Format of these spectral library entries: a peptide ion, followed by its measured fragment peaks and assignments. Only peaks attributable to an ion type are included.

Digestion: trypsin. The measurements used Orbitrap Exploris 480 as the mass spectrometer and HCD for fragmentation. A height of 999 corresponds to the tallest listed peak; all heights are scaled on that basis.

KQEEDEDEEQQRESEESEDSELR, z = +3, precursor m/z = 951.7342
175.119 / 125 <y1>, 239.150 / 130 <b2-H2O>, 240.133 / 174 <b2-NH3>, 257.160 / 113 <b2>, 288.203 / 289 <y2>, 386.202 / 85 <b3>,
504.277 / 654 <y4>, 619.307 / 127 <y5>, 630.271 / 138 <b5>, 835.378 / 107 <y7>, 861.381 / 98 <y14 2+>, 874.339 / 153 <b7>,
909.034 / 104 <y22 3+>, 925.903 / 108 <y15 2+>, 945.732 / 270 <prec-H2O 3+>, 946.063 / 999 <prec-NH3 3+>, 964.422 / 89 <y8>, 990.425 / 316 <y16 2+>,
1047.942 / 166 <y17 2+>, 1112.470 / 258 <y18 2+>, 1117.953 / 91 <b18 2+>, 1169.979 / 215 <y19 2+>, 1175.461 / 482 <b19 2+>, 1234.499 / 265 <y20 2+>,
1283.502 / 164 <b21 2+>, 1290.010 / 86 <y21-H2O 2+>, 1299.020 / 679 <y21 2+>, 1354.057 / 82 <y22-H2O 2+>, 1354.541 / 373 <y22-NH3 2+>, 1363.053 / 363 <y22 2+>
Conf.: 99%

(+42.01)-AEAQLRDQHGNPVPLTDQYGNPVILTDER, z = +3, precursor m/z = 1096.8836
175.119 / 71 <y1>, 304.162 / 272 <y2>, 520.236 / 100 <y4>, 574.775 / 66 <b10 2+>, 631.798 / 720 <b11 2+>, 633.318 / 192 <y5>,
680.324 / 358 <b12 2+>, 721.347 / 86 <b13-NH3 2+>, 729.859 / 999 <b13 2+>, 746.406 / 88 <y6>, 826.407 / 125 <b7>, 834.928 / 106 <b15 2+>,
915.968 / 332 <y16 2+>, 942.528 / 283 <y8>, 942.961 / 138 <b17 2+>, 954.464 / 78 <b8>, 1006.996 / 89 <b18 2+>, 1007.493 / 124 <b18 2+ iso1>,
1056.569 / 60 <y9>, 1088.527 / 118 <b19 2+>, 1091.208 / 231 <prec-NH3 3+>, 1113.592 / 194 <y10>, 1174.050 / 139 <b21 2+>, 1174.552 / 220 <b21 2+ iso1>,
1262.588 / 186 <b11>, 1276.655 / 107 <y11>, 1404.714 / 103 <y12>, 1458.713 / 291 <b13>, 1519.740 / 84 <y13>, 1620.792 / 73 <y14>,
1621.794 / 82 <y14 iso1>
Conf.: 99%